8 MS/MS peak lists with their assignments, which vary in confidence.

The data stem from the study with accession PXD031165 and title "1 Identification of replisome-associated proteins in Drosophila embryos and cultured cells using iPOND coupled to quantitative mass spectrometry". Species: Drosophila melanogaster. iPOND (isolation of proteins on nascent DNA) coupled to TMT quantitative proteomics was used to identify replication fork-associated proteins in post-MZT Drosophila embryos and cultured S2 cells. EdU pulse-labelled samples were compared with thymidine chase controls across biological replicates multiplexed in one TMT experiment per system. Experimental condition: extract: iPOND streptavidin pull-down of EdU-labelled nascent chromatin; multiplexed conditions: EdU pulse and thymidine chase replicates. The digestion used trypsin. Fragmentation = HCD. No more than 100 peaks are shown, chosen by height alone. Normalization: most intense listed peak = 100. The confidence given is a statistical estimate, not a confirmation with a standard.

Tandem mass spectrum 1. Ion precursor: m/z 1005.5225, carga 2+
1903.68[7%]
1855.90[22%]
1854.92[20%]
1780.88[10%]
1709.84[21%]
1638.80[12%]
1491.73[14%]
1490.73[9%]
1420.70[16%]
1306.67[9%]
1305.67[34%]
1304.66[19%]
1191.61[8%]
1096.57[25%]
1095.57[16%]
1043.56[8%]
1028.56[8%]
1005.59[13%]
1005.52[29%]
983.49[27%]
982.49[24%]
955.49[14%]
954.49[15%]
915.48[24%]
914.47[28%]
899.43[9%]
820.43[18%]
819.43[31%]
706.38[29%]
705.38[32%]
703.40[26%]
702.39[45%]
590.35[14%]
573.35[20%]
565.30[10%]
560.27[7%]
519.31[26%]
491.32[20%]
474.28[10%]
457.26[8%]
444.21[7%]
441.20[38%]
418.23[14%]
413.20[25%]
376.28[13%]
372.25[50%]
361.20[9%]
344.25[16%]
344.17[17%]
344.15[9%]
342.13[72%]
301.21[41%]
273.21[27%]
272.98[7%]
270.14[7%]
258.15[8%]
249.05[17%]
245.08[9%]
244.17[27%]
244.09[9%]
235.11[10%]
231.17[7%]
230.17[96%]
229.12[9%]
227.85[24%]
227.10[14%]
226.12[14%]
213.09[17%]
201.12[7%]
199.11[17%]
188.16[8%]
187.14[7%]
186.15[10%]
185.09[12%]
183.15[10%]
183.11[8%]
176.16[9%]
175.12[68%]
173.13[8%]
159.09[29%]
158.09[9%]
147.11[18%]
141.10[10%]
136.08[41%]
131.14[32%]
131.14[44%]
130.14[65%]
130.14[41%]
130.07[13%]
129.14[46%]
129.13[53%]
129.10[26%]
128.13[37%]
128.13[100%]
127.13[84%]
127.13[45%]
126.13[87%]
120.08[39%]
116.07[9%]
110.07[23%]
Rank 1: (tmt)-AAFADNYLPDEVLWR via the M+1 peak
Estimated confidence: 99%
Other candidates: none found
Neutral mass: 2009.030 Da (M+1 peak)
Explained peaks: 120.08 -> imm F, 126.13 -> reporter, 127.13 -> reporter, 127.13 -> reporter, 128.13 -> reporter, 128.13 -> reporter, 129.13 -> reporter, 129.14 -> reporter, 130.14 -> reporter, 130.14 -> reporter, 131.14 -> reporter, 131.14 -> reporter, 136.08 -> imm Y, 158.09 -> y1-NH3, 159.09 -> imm W, 175.12 -> y1, 185.09 -> internal PD-CO, 201.12 -> internal EV-CO, 213.09 -> internal PD, 229.12 -> internal EV, 230.17 -> whole tag, 231.17 -> whole tag isotope, 245.08 -> internal DE, 273.21 -> a1, 301.21 -> b1, 342.13 -> internal PDE, 344.15 -> internal DEV, 344.17 -> y2-NH3, 344.25 -> a2, 361.20 -> y2, 372.25 -> b2, 441.20 -> internal PDEV, 457.26 -> y3-NH3, 474.28 -> y3, 491.32 -> a3, 519.31 -> b3, 573.35 -> y4, 590.35 -> b4, 702.39 -> y5, 703.40 -> y5 isotope, 705.38 -> b5, 706.38 -> b5 isotope, 819.43 -> b6, 820.43 -> b6 isotope, 914.47 -> y7, 915.48 -> y7 isotope, 954.49 -> a7, 955.49 -> a7 isotope, 982.49 -> b7, 983.49 -> b7 isotope, 1095.57 -> b8, 1096.57 -> b8 isotope, 1304.66 -> y10, 1305.67 -> y10 isotope, 1306.67 -> y10 2nd isotope, 1490.73 -> y12, 1491.73 -> y12 isotope

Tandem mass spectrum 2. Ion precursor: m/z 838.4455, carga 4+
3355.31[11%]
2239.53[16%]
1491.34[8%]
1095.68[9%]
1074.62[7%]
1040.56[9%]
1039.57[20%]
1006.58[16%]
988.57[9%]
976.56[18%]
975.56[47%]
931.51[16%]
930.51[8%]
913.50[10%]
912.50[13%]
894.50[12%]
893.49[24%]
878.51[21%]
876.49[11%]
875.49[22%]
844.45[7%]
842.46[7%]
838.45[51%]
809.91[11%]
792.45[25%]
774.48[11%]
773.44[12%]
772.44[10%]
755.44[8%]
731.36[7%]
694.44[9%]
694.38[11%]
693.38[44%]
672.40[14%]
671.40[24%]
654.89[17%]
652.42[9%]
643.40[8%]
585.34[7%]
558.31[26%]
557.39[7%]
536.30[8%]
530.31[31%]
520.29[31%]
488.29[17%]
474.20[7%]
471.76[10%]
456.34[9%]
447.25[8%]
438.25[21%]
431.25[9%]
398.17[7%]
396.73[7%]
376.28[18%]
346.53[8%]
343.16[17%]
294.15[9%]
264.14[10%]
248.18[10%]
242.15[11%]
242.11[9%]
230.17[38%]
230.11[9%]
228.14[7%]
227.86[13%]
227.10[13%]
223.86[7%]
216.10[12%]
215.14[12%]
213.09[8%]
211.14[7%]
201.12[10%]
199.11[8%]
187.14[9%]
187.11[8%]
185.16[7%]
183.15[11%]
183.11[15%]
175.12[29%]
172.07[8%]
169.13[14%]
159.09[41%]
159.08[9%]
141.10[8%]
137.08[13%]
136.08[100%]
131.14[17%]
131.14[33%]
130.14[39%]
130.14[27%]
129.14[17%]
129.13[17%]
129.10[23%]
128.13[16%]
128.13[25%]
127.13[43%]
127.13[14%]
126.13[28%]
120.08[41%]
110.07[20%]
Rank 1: (tmt)-SNVYVTLLNDLYSVSQADVPPEM(ox)APLIR via the M+1 peak
Estimated confidence: 50%
Other candidates: (tmt)-SNVYVTLLNDLYSVSQADVPP(ox)EMAPLIR via the M+1 peak (25%); (tmt)-SNVYVTLLNDLYSVSQADVPPEMAP(ox)LIR via the M+1 peak (5%); another sequence or form (20%)
Too few site-determining ions to place the modification firmly.
Neutral mass: 3349.753 Da (M+1 peak)
Explained peaks for the first candidate: 126.13 -> reporter, 127.13 -> reporter, 127.13 -> reporter, 128.13 -> reporter, 128.13 -> reporter, 129.13 -> reporter, 129.14 -> reporter, 130.14 -> reporter, 130.14 -> reporter, 131.14 -> reporter, 131.14 -> reporter, 136.08 -> imm Y, 137.08 -> imm Y isotope, 175.12 -> y1, 230.17 -> whole tag, 343.16 -> internal LND, 431.25 -> b2, 471.76 -> y8^2+, 488.29 -> y9-CH4SO^2+, 520.29 -> y9^2+, 530.31 -> b3, 652.42 -> y6-CH4SO, 693.38 -> b4, 694.38 -> b4 isotope, 792.45 -> b5, 875.49 -> b6-H2O, 876.49 -> b6-H2O isotope, 878.51 -> y8-CH4SO, 893.49 -> b6, 894.50 -> b6 isotope, 975.56 -> y9-CH4SO, 976.56 -> y9-CH4SO isotope, 988.57 -> b7-H2O, 1006.58 -> b7, 1039.57 -> y9, 1040.56 -> y9 isotope

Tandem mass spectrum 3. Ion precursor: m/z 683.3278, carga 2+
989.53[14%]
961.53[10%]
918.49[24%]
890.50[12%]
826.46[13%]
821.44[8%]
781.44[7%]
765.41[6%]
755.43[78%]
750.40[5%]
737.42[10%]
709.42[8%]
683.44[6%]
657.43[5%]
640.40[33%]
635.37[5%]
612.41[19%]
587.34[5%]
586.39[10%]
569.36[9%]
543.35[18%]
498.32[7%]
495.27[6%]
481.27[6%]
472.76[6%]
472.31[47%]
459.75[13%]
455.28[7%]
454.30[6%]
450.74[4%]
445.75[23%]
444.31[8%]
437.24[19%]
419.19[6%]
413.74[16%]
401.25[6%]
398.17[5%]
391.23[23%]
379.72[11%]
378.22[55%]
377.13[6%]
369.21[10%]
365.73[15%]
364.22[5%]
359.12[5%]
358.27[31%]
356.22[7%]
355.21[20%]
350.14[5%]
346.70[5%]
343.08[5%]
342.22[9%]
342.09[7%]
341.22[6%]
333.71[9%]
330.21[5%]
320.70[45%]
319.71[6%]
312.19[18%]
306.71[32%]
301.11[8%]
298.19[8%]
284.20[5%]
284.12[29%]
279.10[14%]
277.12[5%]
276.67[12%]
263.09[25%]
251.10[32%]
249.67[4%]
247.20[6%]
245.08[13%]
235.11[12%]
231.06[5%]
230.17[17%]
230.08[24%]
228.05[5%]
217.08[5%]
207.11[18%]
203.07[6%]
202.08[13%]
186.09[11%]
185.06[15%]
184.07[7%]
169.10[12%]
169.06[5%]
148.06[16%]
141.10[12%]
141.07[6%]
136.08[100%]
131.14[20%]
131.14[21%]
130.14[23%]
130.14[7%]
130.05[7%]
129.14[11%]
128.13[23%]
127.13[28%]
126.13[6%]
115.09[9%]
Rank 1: K(tmt)NPADYANDE
Estimated confidence: 90%
Other candidates: none found
Neutral mass: 1364.641 Da
Explained peaks: 126.13 -> reporter, 127.13 -> reporter, 128.13 -> reporter, 129.14 -> reporter, 130.05 -> y1-H2O, 130.14 -> reporter, 130.14 -> reporter, 131.14 -> reporter, 131.14 -> reporter, 136.08 -> imm Y, 148.06 -> y1, 230.17 -> whole tag, 245.08 -> y2-H2O, 263.09 -> y2, 284.12 -> internal PAD, 301.11 -> internal AND, 350.14 -> internal ADY, 359.12 -> y3-H2O, 369.21 -> b5-H2O^2+, 377.13 -> y3, 378.22 -> b5^2+, 398.17 -> internal NPAD, 444.31 -> a2, 450.74 -> b6-H2O^2+, 454.30 -> b2-H2O, 455.28 -> b2-NH3, 459.75 -> b6^2+, 472.31 -> b2, 495.27 -> b7^2+, 569.36 -> b3, 612.41 -> a4, 640.40 -> b4, 737.42 -> b5-H2O, 755.43 -> b5, 890.50 -> a6, 918.49 -> b6, 961.53 -> a7, 989.53 -> b7

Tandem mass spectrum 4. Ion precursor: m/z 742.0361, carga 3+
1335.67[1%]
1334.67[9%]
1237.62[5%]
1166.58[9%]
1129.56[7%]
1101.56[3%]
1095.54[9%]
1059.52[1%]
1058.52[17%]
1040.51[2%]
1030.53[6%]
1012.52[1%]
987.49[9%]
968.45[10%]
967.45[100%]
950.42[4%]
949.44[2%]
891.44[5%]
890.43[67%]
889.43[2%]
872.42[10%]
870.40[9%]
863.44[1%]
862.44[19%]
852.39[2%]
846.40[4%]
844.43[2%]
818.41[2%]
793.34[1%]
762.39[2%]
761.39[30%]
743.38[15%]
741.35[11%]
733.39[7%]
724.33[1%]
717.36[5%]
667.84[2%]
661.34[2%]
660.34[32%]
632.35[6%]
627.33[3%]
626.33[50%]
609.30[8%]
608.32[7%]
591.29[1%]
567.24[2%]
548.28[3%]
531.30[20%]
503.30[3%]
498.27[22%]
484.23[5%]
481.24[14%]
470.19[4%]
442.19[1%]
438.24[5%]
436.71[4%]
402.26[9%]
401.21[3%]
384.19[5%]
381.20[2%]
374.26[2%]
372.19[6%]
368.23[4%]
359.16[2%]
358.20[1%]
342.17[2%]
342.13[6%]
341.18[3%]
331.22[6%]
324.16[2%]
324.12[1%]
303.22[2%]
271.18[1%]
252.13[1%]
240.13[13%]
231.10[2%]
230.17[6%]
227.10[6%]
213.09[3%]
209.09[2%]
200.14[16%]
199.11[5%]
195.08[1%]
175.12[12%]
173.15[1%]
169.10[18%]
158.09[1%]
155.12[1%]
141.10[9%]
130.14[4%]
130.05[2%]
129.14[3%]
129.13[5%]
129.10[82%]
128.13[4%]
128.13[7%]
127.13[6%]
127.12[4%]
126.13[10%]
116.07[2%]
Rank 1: TAEETEPAAK(tmt)PEDQPPER
Estimated confidence: 90%
Other candidates: none found
Neutral mass: 2223.086 Da
Explained peaks: 126.13 -> reporter, 127.12 -> reporter, 127.13 -> reporter, 128.13 -> reporter, 128.13 -> reporter, 129.13 -> reporter, 129.14 -> reporter, 130.14 -> reporter, 158.09 -> y1-NH3, 175.12 -> y1, 230.17 -> whole tag, 240.13 -> internal PAA, 324.12 -> internal PED-H2O, 324.16 -> internal PPE, 342.13 -> internal PED, 384.19 -> y3-NH3, 401.21 -> y3, 470.19 -> internal PEDQ, 481.24 -> y4-NH3, 484.23 -> y8^2+, 498.27 -> y4, 567.24 -> internal PEDQP, 608.32 -> y5-H2O, 609.30 -> y5-NH3, 626.33 -> y5, 627.33 -> y5 isotope, 724.33 -> y6-NH3, 852.39 -> y7-H2O, 870.40 -> y7, 949.44 -> y8-H2O, 950.42 -> y8-NH3, 967.45 -> y8, 968.45 -> y8 isotope

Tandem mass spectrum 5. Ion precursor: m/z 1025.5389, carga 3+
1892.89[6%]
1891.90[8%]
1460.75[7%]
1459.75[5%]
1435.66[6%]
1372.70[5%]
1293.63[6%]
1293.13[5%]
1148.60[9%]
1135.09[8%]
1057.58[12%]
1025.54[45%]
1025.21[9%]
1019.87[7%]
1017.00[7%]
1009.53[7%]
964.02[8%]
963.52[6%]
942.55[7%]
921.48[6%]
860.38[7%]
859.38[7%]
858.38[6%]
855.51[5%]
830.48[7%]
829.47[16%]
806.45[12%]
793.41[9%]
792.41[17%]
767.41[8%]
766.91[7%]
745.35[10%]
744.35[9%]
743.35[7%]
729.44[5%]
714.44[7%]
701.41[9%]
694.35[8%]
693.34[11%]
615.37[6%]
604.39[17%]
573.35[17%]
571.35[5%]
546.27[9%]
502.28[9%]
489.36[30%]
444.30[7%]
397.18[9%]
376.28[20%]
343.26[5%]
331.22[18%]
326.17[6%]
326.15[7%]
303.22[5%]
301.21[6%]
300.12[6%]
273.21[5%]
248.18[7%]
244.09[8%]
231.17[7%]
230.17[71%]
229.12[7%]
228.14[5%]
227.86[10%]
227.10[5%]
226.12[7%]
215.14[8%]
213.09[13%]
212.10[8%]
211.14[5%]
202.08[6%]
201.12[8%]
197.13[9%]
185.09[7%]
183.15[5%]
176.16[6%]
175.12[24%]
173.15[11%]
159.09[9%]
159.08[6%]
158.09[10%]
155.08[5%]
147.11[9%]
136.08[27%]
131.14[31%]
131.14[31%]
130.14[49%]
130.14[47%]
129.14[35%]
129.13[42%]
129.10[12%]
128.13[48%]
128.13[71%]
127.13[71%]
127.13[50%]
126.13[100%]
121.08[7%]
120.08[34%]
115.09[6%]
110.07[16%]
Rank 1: (tmt)-TIEQQLDQQLDRLDNLDSDDLK(tmt) via the M+1 peak
Estimated confidence: 99%
Other candidates: none found
Neutral mass: 3073.595 Da (M+1 peak)
Explained peaks: 126.13 -> reporter, 127.13 -> reporter, 127.13 -> reporter, 128.13 -> reporter, 128.13 -> reporter, 129.13 -> reporter, 129.14 -> reporter, 130.14 -> reporter, 130.14 -> reporter, 131.14 -> reporter, 131.14 -> reporter, 230.17 -> whole tag, 231.17 -> whole tag isotope, 303.22 -> a1, 331.22 -> b1, 376.28 -> y1, 444.30 -> b2, 489.36 -> y2, 573.35 -> b3, 604.39 -> y3, 701.41 -> b4, 766.91 -> y11^2+, 767.41 -> y11^2+ isotope, 806.45 -> y5, 829.47 -> b5, 830.48 -> b5 isotope, 921.48 -> y6, 942.55 -> b6, 963.52 -> b14^2+, 964.02 -> b14^2+ isotope, 1025.21 -> prec^3+, 1025.54 -> prec^3+ isotope, 1057.58 -> b7, 1148.60 -> y8, 1293.13 -> b20^2+, 1293.63 -> b20^2+ isotope

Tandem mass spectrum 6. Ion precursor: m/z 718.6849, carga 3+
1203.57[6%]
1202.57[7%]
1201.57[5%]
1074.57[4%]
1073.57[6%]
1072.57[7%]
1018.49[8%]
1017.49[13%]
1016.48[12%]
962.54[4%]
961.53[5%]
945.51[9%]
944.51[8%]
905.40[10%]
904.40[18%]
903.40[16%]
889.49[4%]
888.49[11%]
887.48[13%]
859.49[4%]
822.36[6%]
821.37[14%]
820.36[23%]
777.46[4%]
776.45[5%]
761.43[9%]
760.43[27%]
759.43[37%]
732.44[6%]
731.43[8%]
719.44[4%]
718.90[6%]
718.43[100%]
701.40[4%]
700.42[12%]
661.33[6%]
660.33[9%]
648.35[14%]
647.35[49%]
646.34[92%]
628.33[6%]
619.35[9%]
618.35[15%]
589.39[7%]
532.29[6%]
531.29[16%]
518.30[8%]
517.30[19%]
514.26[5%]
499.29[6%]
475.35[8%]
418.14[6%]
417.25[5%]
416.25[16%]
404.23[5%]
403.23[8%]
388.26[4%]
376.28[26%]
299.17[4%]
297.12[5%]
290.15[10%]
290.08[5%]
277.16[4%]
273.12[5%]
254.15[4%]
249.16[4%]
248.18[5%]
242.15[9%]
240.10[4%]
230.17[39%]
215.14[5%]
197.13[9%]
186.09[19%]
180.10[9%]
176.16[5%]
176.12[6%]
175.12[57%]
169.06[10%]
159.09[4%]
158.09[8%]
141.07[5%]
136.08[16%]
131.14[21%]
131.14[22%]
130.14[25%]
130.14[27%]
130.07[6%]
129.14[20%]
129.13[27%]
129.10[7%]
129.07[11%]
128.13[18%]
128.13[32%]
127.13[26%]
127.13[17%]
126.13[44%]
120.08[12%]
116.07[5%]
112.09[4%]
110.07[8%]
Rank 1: (tmt)-WTELQGQLM(ox)C(cam)EQLDR via the M+2 peak
Estimated confidence: 99%
Other candidates: none found
Neutral mass: 2153.033 Da (M+2 peak)
Explained peaks: 112.09 -> imm R-NH3, 126.13 -> reporter, 127.13 -> reporter, 127.13 -> reporter, 128.13 -> reporter, 128.13 -> reporter, 129.13 -> reporter, 129.14 -> reporter, 130.14 -> reporter, 130.14 -> reporter, 131.14 -> reporter, 131.14 -> reporter, 158.09 -> y1-NH3, 159.09 -> imm W, 175.12 -> y1, 176.12 -> y1 isotope, 186.09 -> internal QG, 230.17 -> whole tag, 242.15 -> internal LQ, 273.12 -> y2-NH3, 290.08 -> internal C(cam)E, 290.15 -> y2, 299.17 -> internal LQG, 388.26 -> a1, 403.23 -> y3, 416.25 -> b1, 417.25 -> b1 isotope, 418.14 -> internal C(cam)EQ, 499.29 -> b2-H2O, 514.26 -> y4-NH3, 517.30 -> b2, 518.30 -> b2 isotope, 531.29 -> y4, 532.29 -> y4 isotope, 618.35 -> a3, 619.35 -> a3 isotope, 628.33 -> b3-H2O, 646.34 -> b3, 647.35 -> b3 isotope, 648.35 -> b3 2nd isotope, 660.33 -> y5, 661.33 -> y5 isotope, 731.43 -> a4, 732.44 -> a4 isotope, 759.43 -> b4, 760.43 -> b4 isotope, 761.43 -> b4 2nd isotope, 820.36 -> y6, 821.37 -> y6 isotope, 822.36 -> y6 2nd isotope, 859.49 -> a5, 887.48 -> b5, 888.49 -> b5 isotope, 889.49 -> b5 2nd isotope, 903.40 -> y7-CH4SO, 904.40 -> y7-CH4SO isotope, 905.40 -> y7-CH4SO 2nd isotope, 944.51 -> b6, 945.51 -> b6 isotope, 1016.48 -> y8-CH4SO, 1017.49 -> y8-CH4SO isotope, 1018.49 -> y8-CH4SO 2nd isotope, 1072.57 -> b7, 1073.57 -> b7 isotope, 1074.57 -> b7 2nd isotope, 1201.57 -> y10-CH4SO, 1202.57 -> y10-CH4SO isotope, 1203.57 -> y10-CH4SO 2nd isotope

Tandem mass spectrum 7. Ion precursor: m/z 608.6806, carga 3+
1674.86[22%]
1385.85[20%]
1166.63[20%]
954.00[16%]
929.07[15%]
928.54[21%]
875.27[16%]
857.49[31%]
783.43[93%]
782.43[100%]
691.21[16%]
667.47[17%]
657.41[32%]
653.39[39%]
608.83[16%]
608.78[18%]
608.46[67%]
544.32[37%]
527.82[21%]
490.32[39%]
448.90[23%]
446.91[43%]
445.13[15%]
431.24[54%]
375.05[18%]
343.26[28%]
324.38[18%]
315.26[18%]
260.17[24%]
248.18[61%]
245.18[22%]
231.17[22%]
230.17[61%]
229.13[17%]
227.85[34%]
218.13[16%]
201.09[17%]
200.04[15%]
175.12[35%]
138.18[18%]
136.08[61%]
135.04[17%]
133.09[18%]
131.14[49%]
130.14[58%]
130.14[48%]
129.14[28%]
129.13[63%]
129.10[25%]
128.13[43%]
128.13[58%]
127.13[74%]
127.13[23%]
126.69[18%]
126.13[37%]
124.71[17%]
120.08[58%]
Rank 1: (tmt)-LFYEIAAELIGQAR via the M+1 peak
Estimated confidence: 99%
Other candidates: none found
Neutral mass: 1823.020 Da (M+1 peak)
Explained peaks: 120.08 -> imm F, 126.13 -> reporter, 127.13 -> reporter, 127.13 -> reporter, 128.13 -> reporter, 128.13 -> reporter, 129.13 -> reporter, 129.14 -> reporter, 130.14 -> reporter, 130.14 -> reporter, 131.14 -> reporter, 136.08 -> imm Y, 175.12 -> y1, 201.09 -> internal AE, 229.13 -> y2-NH3, 230.17 -> whole tag, 231.17 -> whole tag isotope, 315.26 -> a1, 343.26 -> b1, 431.24 -> y4, 490.32 -> b2, 544.32 -> y5, 653.39 -> b3, 657.41 -> y6, 782.43 -> b4, 783.43 -> b4 isotope, 857.49 -> y8, 1166.63 -> b8

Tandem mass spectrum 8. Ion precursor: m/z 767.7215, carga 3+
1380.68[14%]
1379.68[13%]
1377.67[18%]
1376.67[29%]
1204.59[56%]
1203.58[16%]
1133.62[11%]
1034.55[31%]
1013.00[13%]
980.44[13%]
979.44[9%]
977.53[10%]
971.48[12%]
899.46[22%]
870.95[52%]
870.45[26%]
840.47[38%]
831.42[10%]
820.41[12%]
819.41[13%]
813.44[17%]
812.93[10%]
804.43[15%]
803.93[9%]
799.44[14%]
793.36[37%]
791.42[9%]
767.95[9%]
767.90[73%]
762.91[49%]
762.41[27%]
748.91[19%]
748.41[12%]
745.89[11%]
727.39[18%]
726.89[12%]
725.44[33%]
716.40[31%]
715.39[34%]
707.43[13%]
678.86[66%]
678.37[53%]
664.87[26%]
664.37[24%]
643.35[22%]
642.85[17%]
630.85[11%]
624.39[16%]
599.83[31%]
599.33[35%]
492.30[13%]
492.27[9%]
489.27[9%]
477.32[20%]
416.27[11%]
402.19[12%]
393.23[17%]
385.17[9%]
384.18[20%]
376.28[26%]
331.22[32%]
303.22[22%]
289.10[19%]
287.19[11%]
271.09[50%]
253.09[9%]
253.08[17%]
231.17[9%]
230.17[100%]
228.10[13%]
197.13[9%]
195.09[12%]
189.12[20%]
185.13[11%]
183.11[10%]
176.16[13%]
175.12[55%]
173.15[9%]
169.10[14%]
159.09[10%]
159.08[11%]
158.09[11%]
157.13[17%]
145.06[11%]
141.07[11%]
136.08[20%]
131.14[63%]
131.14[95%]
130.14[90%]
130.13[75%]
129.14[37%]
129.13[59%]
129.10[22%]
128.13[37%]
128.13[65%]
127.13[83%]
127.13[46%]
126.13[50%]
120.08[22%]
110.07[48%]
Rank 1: (tmt)-YVLTGRYDSAPATDGSGTALG
Estimated confidence: 99%
Other candidates: none found
Neutral mass: 2300.143 Da
Explained peaks: 126.13 -> reporter, 127.13 -> reporter, 127.13 -> reporter, 128.13 -> reporter, 128.13 -> reporter, 129.13 -> reporter, 129.14 -> reporter, 130.13 -> reporter, 130.14 -> reporter, 131.14 -> reporter, 131.14 -> reporter, 136.08 -> imm Y, 189.12 -> y2, 230.17 -> whole tag, 231.17 -> whole tag isotope, 393.23 -> b1, 492.30 -> b2, 599.33 -> b8^2+, 599.83 -> b8^2+ isotope, 642.85 -> b9^2+, 643.35 -> b9^2+ isotope, 678.37 -> b10^2+, 678.86 -> b10^2+ isotope, 726.89 -> b11^2+, 727.39 -> b11^2+ isotope, 762.41 -> b12^2+, 803.93 -> b13-H2O^2+, 804.43 -> b13-H2O^2+ isotope, 812.93 -> b13^2+, 813.44 -> b13^2+ isotope, 870.45 -> b14^2+, 870.95 -> b14^2+ isotope